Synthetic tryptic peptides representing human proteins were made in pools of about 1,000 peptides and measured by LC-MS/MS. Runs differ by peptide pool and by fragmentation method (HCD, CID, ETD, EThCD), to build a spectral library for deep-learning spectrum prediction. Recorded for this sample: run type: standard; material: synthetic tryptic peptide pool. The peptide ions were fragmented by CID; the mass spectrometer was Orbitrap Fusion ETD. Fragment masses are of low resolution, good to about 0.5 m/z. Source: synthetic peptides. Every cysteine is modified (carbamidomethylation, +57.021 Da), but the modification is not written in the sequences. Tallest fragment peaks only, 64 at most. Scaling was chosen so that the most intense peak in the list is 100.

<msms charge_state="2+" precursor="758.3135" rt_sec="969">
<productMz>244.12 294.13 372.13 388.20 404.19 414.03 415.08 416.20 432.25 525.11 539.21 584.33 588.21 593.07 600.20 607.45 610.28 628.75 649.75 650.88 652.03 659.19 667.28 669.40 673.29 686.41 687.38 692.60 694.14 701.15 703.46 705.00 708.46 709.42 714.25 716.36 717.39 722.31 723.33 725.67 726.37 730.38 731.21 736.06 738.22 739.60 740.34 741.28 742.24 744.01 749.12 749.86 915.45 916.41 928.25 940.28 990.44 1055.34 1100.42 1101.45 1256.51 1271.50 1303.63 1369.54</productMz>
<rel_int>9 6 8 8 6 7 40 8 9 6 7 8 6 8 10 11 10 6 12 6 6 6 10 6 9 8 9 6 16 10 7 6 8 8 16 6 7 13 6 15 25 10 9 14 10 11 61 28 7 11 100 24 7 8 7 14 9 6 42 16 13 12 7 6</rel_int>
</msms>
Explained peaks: 539.21 y5, 610.28 y6 +A, 738.22 y8 +GA, 940.28 y10 +SD, 1100.42 y11 +C, 600.20 y12^2 +V, 1256.51 y13 +G, 628.75 y13^2, 416.20 b4, 1369.54 b14, 669.40 y14-H2O^2, 388.20 a4, 749.12 prec-H2O^2, 1101.45 y11 M+1
Matches:
1) CVGVCSDGAASM(+15.99)TGK (prob. 0.99)
Mods: oxidation on M12; Chemical formula: C57H98N18O24S3; Calculated monoisotopic mass: 1514.6164 Da; Intensity explained: 31%; Backbone bonds with an ion: 8 of 14; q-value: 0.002; Observed mass: 1514.612 Da; Order taken from the database: C1-V2, S6-D7, G8-A9, S11-G14